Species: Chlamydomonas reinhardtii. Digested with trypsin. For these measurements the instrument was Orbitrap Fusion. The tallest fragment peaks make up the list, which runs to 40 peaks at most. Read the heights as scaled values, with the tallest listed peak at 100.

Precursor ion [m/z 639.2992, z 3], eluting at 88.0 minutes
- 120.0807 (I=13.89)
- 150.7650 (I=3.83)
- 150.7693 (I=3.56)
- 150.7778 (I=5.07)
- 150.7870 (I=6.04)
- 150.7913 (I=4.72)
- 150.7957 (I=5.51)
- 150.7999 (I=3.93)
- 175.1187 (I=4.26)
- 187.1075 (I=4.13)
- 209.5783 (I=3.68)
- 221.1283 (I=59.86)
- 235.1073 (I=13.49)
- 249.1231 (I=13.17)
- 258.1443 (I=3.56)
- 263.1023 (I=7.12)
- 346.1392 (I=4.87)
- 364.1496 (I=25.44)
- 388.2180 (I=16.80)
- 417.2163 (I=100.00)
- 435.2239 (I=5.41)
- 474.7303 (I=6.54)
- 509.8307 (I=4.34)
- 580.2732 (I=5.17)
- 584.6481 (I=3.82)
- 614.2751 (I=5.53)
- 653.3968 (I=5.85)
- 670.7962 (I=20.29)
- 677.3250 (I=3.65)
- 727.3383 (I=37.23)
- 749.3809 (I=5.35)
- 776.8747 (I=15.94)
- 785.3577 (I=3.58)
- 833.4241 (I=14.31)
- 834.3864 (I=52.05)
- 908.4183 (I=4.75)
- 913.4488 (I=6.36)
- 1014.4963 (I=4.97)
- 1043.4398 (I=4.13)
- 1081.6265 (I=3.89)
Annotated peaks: 175.1187: y1, 580.2732: y4, 833.4241: y6, 417.2163: y6++, 474.7303: y7++, 670.7962: y10++, 727.3383: y11++, 776.8747: y12++, 834.3864: y13++, 249.1231: b2, 364.1496: b3, 346.1392: b3-H2O, 221.1283: a2, 235.1073: int FD-CO, 263.1023: int FD, 120.0807: imm(F)
Candidate: TFDVINYDDPREFER
Assignment confidence: 0.99
Modifications: none
Elemental formula: C85H122N22O29
Calculated mass: 1914.8748 Da
Precursor error: +0.5 ppm
Matched intensity: 76%
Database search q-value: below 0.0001
Precursor neutral mass: 1914.876 Da
Order taken from the database: T1-F2, N6-D8, P10-R11, E12-E14